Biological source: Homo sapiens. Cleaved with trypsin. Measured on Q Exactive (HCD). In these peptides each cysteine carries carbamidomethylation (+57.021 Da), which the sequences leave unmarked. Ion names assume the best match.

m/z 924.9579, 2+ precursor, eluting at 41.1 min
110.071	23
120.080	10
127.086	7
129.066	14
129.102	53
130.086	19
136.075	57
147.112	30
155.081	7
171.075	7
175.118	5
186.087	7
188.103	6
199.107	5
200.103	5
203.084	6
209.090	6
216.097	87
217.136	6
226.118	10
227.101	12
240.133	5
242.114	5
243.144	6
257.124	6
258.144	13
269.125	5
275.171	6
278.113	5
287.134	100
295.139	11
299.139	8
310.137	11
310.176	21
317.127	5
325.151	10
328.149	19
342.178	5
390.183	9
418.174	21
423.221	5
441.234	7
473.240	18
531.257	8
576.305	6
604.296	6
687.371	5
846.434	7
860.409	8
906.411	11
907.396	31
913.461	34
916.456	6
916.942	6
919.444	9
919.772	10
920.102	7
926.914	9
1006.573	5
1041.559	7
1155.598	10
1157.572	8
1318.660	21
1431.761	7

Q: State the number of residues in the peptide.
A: 15 amino acid residues.

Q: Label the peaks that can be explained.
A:
129.10	y1-H2O
130.09	y1-NH3
136.08	immonium Y
147.11	y1
186.09	internal NA
188.10	a2
199.11	internal PE-CO
203.08	internal AM
209.09	internal PE-H2O
216.10	b2
227.10	internal PE
243.14	internal NK
269.13	b3-H2O
278.11	internal YN
287.13	b3
310.14	internal PET-H2O
310.18	y2
317.13	internal NAM
328.15	internal PET
418.17	b4
441.23	internal PETI
473.24	y3
531.26	b5
604.30	internal PETIY
687.37	y5
913.46	y7
916.46	precursor-NH3++
919.44	b8-NH3
1041.56	y8
1155.60	y9
1318.66	y10
1431.76	y11

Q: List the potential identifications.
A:
  TNAMIYNKPETIYYK (prob. 99%)